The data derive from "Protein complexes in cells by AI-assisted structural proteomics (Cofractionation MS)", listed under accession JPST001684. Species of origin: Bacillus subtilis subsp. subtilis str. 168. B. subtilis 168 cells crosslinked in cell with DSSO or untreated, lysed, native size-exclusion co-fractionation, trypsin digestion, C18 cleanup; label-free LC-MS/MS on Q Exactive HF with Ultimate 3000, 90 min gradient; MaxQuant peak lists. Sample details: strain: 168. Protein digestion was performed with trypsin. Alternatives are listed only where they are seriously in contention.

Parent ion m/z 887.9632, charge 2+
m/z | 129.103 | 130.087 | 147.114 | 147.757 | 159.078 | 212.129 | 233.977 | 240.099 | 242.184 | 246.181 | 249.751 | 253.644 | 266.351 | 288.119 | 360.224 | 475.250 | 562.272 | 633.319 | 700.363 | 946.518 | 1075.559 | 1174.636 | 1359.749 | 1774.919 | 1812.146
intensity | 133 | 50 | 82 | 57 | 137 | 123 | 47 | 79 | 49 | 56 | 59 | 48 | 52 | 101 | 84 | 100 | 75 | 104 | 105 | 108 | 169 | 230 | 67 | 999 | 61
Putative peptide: SAEQGKVETLVASDNVK
ID confidence: very high, 99%
Modifications: none
Theoretical neutral mass: 1773.9109 Da
Bonds covered: 11 of 16
Protein's organism: Bacillus subtilis
Observed mass: 1773.912 Da
Peaks accounted for:
y(1)-H2O: 129.103
y(1)-NH3: 130.087
y(1): 147.114
b(2): 159.078
y(2): 246.181
b(3): 288.119
y(3): 360.224
y(4): 475.250
y(6): 633.319
b(7): 700.363
y(9): 946.518
y(10): 1075.559
y(11): 1174.636
y(13): 1359.749
precursor: 1774.919